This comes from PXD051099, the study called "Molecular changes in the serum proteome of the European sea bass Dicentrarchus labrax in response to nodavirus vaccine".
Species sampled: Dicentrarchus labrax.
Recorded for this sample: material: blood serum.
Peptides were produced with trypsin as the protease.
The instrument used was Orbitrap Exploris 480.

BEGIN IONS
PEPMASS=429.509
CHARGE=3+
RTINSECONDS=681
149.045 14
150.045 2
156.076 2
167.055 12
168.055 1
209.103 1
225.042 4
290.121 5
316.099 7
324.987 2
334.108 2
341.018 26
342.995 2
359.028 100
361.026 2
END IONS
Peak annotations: 156.08 y1; 209.10 b2
Proposed peptides:
1. HAHDHSHDHGH (confidence 35%)
2. other (confidence 65%)